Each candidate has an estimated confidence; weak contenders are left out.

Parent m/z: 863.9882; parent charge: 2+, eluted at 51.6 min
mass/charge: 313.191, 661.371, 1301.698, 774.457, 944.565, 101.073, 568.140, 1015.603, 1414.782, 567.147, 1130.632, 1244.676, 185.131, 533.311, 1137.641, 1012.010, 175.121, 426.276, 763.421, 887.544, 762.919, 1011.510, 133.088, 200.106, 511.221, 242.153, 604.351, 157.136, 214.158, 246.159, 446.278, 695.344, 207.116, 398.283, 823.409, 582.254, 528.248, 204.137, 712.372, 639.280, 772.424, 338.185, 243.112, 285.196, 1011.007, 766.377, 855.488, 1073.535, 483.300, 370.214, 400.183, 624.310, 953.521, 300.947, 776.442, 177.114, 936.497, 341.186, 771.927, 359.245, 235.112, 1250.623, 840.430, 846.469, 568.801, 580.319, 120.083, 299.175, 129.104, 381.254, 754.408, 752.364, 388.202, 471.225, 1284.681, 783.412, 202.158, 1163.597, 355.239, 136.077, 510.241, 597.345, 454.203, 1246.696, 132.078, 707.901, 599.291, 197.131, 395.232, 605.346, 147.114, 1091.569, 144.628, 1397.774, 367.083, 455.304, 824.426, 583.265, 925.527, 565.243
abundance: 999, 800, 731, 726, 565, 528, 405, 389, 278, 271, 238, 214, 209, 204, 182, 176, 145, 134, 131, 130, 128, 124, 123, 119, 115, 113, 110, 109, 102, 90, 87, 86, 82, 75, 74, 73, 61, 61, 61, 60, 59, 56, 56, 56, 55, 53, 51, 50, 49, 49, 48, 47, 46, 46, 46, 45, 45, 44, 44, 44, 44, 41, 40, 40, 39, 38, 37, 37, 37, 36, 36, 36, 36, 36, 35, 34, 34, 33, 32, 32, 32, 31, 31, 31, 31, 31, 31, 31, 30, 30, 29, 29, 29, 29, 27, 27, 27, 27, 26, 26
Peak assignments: 313.19 [b(3)], 661.37 [y(7)], 1301.70 [y(14)], 774.46 [y(8)], 944.57 [y(10)], 101.07 [immonium Q], 1015.60 [y(11)], 1414.78 [y(15)], 1130.63 [y(12)], 1244.68 [y(13)], 185.13 [b(2)], 533.31 [y(5)], 175.12 [y(1)], 426.28 [b(4)], 763.42 [y(16)-H2O²⁺+i], 887.54 [y(9)], 762.92 [y(16)-H2O²⁺], 200.11 [internal-AQ], 242.15 [internal-QL], 604.35 [y(6)], 157.14 [a(2)], 214.16 [internal-QL-CO], 246.16 [y(2)], 446.28 [y(4)], 695.34 [b(7)-NH3], 398.28 [a(4)], 823.41 [b(9)-NH3], 712.37 [b(7)], 772.42 [y(16)²⁺+i], 285.20 [a(3)], 766.38 [b(8)-NH3], 483.30 [b(5)], 370.21 [internal-AQLG], 953.52 [b(10)], 936.50 [b(10)-NH3], 771.93 [y(16)²⁺], 359.25 [y(3)], 840.43 [b(9)], 580.32 [b(6)-NH3], 299.18 [internal-QLG], 1284.68 [y(14)-NH3], 783.41 [b(8)], 355.24 [internal-AGII], 597.35 [b(6)], 707.90 [y(15)²⁺], 455.30 [a(5)], 925.53 [a(10)]
Likeliest peptide: LAQLGNDAGIIGASSLAR [0.99]
Modifications: none; Chemical formula: C73H127N23O25; Monoisotopic mass: 1725.9373 Da; Error: +14.2 ppm; Matched intensity: 72%; Bonds covered: 16 of 17; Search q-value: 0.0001; Protein match: Glucokinase (RAK27_06255, A0AAW9JSJ6); Position in protein: 300-317; Protein's organism: Carnobacterium maltaromaticum; Order not shown by the fragments: L1-A2

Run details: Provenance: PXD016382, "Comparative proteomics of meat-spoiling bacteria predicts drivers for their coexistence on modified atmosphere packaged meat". Recorded for this sample: material: bacterial cells; medium: meat simulation medium; time: exponential growth phase. Enzyme used for proteolysis: trypsin. Acquisition: HCD on Q Exactive HF-X.